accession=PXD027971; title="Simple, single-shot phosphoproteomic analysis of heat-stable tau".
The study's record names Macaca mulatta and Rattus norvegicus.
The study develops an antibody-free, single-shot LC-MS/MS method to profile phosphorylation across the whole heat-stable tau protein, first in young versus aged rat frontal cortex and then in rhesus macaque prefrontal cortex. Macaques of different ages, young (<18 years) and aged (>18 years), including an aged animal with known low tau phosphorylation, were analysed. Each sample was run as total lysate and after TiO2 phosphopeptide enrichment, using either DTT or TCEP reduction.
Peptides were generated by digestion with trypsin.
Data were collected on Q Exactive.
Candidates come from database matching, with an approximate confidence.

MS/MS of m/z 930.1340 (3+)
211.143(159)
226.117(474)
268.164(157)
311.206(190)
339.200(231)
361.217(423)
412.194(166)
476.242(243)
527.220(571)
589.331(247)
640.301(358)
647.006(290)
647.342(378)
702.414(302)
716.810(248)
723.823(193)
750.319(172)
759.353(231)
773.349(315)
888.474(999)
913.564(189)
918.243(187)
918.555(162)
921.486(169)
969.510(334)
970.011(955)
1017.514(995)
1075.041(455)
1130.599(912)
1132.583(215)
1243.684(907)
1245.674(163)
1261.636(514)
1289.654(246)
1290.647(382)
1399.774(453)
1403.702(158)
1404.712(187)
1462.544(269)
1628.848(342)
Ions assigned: 888.474 y8; 1017.514 y9; 1130.599 y10; 1243.684 y11; 527.220 int. PGAWD; 226.117 int. PGA; 1075.041 y21²⁺; 1399.774 y13; 361.217 y3; 640.301 b6; 1628.848 y16; 773.349 b16²⁺; 702.414 y6; 589.331 y5; 476.242 y4; 339.200 b4; 723.823 b15²⁺; 311.206 a4; 412.194 int. PGAW; 211.143 b2; 268.164 b3
Plausible peptides: {"LPGAWDPSAHQGGDGVLLEGELIDVSR": "99%"}
Modifications: none
Calculated monoisotopic mass: 2787.3828 Da
Intensity explained: 63%
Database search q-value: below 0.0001